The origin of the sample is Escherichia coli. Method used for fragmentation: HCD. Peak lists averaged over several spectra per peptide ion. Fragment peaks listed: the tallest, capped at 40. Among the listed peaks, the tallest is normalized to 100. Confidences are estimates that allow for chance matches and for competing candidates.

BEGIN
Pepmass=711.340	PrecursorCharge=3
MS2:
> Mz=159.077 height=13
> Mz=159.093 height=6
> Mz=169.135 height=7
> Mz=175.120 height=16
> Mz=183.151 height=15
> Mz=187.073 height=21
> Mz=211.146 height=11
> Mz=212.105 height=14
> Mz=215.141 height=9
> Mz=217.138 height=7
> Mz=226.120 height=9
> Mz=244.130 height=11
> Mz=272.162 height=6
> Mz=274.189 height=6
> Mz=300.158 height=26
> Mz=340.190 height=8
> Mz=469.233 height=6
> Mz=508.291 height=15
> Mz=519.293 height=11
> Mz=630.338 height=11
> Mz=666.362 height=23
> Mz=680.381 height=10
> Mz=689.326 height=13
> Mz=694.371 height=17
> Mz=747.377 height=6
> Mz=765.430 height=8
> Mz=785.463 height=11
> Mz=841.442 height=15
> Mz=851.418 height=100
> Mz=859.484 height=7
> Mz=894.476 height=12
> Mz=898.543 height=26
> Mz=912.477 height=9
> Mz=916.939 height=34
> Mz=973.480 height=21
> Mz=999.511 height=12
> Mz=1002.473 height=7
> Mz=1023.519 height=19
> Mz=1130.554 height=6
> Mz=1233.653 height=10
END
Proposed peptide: GEIMPNIPQMSAFWYAVR + a sodium ion in place of a proton (+21.982 Da) (site open)
Estimated probability: 90%
Taxon: Escherichia coli
Ion assignments:
159.093	Imm-W
175.120	y1+
274.189	y2+
508.291	y4+
694.371	y5+
841.442	y6+
912.477	y7+
999.511	y8+
1002.473	b9+
1130.554	y9+